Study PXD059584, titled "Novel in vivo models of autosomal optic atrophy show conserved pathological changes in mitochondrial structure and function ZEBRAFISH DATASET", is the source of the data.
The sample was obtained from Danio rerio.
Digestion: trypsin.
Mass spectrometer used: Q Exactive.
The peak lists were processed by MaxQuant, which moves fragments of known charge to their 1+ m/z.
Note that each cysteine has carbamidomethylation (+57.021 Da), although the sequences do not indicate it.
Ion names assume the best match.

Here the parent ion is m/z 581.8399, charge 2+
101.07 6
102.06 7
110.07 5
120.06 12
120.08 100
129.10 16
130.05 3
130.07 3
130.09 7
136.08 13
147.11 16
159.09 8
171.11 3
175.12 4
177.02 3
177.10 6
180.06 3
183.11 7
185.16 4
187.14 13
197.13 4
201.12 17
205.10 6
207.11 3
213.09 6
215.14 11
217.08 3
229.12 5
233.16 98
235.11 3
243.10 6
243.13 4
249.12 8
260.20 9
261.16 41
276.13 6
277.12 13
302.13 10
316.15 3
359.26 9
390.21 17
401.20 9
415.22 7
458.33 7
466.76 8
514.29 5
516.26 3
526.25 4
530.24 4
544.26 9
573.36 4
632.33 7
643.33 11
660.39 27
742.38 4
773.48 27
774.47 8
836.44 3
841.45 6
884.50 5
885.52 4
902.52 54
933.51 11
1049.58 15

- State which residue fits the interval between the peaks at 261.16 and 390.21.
  The difference is 129.05, which corresponds to glutamate (E), residue mass 129.04.

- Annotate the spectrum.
  120.08 = F immonium, 233.16 = a2, 902.52 = y8, 261.16 = b2, 773.48 = y7, 660.39 = y6, 390.21 = b3, 201.12 = internal-IS, 147.11 = y1, 129.10 = y1-H2O, 1049.58 = y9, 277.12 = internal-FE, 215.14 = internal-EI-CO, 302.13 = internal-SDV, 260.20 = y2, 359.26 = y3, 401.20 = internal-SDVV, 249.12 = internal-FE-CO, 458.33 = y4, 415.22 = internal-ISDV, 130.09 = y1-NH3, 183.11 = internal-IS-H2O, 102.06 = E immonium, 884.50 = y8-H2O, 573.36 = y5, 243.13 = internal-EI, 316.15 = internal-ISD

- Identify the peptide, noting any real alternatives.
  LFEISDVVLK (99%)